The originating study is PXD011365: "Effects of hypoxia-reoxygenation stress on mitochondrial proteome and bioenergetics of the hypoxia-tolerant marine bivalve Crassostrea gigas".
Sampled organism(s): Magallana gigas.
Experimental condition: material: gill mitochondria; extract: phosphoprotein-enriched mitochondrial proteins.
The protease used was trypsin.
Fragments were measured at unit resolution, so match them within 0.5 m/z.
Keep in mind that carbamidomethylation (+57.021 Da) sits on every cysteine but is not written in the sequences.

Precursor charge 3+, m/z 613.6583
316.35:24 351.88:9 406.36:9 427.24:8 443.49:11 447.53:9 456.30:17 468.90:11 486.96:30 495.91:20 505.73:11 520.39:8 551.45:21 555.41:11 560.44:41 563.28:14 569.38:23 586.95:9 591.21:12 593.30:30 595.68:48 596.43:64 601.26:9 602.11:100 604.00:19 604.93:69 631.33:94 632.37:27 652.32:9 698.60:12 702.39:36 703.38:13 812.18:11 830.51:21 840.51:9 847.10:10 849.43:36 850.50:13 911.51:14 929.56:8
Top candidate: GLKLEFNTSFAPQTGTK
Assignment confidence: highly likely, 90%
Calculated mass: 1837.9574 Da
Matched intensity: 49%
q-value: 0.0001
Measured neutral mass: 1837.953 Da
Peaks accounted for: y6++ (316.35), y7++ (351.88), y4 (406.36), y9++ (468.90), b9-H2O++ (486.96), b9++ (495.91), b10-H2O++ (560.44), b10++ (569.38), b11++ (604.93), y6 (631.33), y6 isotope (632.37), y7 (702.39), y7 isotope (703.38), b16++ (847.10), y8 (849.43), y8 isotope (850.50)